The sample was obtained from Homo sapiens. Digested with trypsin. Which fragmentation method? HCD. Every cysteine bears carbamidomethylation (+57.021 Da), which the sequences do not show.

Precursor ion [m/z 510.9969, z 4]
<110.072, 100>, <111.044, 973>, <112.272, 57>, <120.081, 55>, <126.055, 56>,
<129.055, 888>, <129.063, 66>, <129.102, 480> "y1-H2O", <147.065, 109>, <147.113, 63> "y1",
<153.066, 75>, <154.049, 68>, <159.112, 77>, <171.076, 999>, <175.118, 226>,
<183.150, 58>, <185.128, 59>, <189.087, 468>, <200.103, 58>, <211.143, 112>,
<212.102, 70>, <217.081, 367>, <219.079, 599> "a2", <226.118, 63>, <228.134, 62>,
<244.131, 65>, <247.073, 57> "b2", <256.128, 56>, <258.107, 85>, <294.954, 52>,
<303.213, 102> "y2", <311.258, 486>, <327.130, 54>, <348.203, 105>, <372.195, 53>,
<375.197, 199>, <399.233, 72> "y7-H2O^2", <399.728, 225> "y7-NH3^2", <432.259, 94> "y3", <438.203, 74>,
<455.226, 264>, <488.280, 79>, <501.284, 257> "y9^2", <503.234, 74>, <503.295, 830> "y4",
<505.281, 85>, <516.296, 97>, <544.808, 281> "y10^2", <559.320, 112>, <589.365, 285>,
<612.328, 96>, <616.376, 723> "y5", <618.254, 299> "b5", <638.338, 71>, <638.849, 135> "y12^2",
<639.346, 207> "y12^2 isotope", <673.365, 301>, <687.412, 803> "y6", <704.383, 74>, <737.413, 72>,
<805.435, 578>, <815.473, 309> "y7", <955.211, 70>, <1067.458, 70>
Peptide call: DMKDQM[+15.9949]STSSVQALAERK
How sure: 99%
Theoretical neutral mass: 2039.9616 Da
Mass error: -1.5 ppm
Intensity explained: 39%
Protein match: Syntaxin-6 (STX6, O43752)
Position in protein: 101-118
Taxon: Homo sapiens
Measured neutral mass: 2039.958 Da